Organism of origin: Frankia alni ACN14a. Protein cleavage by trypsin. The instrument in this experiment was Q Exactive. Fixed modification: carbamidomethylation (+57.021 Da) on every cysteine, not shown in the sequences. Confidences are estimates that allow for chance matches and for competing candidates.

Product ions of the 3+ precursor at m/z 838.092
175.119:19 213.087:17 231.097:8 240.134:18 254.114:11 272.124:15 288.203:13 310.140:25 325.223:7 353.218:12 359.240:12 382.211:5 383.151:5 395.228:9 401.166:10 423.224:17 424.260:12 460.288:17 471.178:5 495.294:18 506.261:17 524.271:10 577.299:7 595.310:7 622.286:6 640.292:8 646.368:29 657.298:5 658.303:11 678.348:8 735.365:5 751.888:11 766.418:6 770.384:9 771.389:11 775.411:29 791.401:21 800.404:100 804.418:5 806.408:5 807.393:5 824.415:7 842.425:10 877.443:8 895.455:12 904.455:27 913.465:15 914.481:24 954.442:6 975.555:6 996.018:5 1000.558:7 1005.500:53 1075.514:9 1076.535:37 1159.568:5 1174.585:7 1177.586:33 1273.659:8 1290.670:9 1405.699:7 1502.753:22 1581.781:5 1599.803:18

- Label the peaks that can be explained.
  175.119  y1 +R
288.203  y2 +L
359.240  y3 +A
460.288  y4 +T
646.368  y5 +W
775.411  y6 +E
904.455  y7 +E
1005.500  y8 +T
1076.535  y9 +A
1177.586  y10 +T
1290.670  y11 +I
1405.699  y12 +D
1502.753  y13 +P
1599.803  y14 +P
800.404  y14++
658.303  b7
771.389  b8 +L
842.425  b9 +A
913.465  b10 +A
1159.568  y10-H2O
1581.781  y14-H2O
791.401  y14-H2O++
272.124  b3-H2O
401.166  b4-H2O
640.292  b7-H2O
824.415  b9-H2O
895.455  b10-H2O
213.087  int(PD)
231.097  int(TE)
240.134  int(PAA)
310.140  int(PPD)
353.218  int(PAAL)
423.224  int(PPDI)
495.294  int(PAALAA)
524.271  int(PPDIT)
595.310  int(PPDITA)

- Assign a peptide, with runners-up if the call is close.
  STTEPAALAAPPDITATEEWTALR (very high)